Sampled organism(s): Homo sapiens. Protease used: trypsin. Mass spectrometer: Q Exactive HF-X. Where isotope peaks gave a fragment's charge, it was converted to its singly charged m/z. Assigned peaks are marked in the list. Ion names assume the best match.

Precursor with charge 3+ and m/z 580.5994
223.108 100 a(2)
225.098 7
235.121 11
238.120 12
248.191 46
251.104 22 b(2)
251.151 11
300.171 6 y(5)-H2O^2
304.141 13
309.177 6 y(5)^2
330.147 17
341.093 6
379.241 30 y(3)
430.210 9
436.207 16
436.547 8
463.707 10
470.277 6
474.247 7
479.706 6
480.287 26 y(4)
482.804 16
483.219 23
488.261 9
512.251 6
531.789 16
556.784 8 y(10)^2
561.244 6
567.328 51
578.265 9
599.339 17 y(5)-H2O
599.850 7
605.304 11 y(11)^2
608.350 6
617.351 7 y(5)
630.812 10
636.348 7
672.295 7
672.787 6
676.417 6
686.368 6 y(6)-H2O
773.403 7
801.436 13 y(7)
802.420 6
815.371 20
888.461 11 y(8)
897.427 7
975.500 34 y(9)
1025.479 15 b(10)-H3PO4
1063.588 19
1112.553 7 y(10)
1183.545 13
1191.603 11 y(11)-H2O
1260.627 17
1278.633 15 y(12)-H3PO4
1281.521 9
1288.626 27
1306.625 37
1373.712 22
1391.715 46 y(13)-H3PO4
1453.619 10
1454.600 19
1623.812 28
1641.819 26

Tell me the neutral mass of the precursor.
It is 1738.776 Da, since (m/z − 1.00728) × 3 gives that value.

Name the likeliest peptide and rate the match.
SYIS(ph)PHSSPSHTPTR(+6) (98%)

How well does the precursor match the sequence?
Expected m/z 580.5997; deviation -0.4 ppm.

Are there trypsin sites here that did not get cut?
None present.